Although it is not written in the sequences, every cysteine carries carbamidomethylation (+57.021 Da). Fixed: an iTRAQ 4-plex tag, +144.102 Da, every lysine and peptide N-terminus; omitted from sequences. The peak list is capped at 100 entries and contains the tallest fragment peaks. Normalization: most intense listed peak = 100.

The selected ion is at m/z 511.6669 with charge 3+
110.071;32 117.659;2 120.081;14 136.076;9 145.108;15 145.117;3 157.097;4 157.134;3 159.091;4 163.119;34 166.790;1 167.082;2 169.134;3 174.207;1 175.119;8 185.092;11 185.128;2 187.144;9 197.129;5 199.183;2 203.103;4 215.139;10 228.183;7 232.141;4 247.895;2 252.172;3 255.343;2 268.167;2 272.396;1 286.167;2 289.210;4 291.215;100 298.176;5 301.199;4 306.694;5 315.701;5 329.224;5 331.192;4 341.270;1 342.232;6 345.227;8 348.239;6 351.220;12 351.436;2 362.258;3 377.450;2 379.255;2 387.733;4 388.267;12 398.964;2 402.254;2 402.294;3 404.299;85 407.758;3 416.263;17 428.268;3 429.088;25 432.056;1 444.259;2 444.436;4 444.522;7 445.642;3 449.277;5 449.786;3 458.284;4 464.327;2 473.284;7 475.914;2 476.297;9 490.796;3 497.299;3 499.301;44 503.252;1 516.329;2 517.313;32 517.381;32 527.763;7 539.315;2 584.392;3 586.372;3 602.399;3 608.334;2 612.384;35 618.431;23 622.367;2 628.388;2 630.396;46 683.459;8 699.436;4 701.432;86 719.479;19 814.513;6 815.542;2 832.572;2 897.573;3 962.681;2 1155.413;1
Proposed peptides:
1. SIATLAITTLLK - 99%
PTMs: only the fixed ones
Monoisotopic mass: 1531.9793 Da
Precursor error: -0.3 ppm
Matched intensity: 64%
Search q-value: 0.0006
Observed mass: 1531.979 Da
Fragment annotation: 145.11 = tag ion, 157.13 = internal IA-CO, 185.09 = internal TT-H2O, 185.13 = internal IA, 187.14 = internal TL-CO, 197.13 = internal TL-H2O, 203.10 = internal TT, 215.14 = internal TL, 232.14 = b1, 291.22 = y1, 345.23 = b2, 388.27 = a3, 404.30 = y2, 416.26 = b3, 499.30 = b4-H2O, 517.31 = b4, 517.38 = y3, 586.37 = y10-NH3 2+, 602.40 = a5, 612.38 = b5-H2O, 618.43 = y4, 630.40 = b5, 701.43 = b6, 719.48 = y5, 814.51 = b7, 815.54 = y6-NH3

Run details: The sample under study is from Homo sapiens. Recorded for this sample: strain: HCT116; material: cells; health: colorectal cancer; itraq mix: metastatic clone (116, 117) vs non-metastatic parent clone (114, 115). Protein digestion was performed with trypsin. The peptides were measured on LTQ Orbitrap Velos.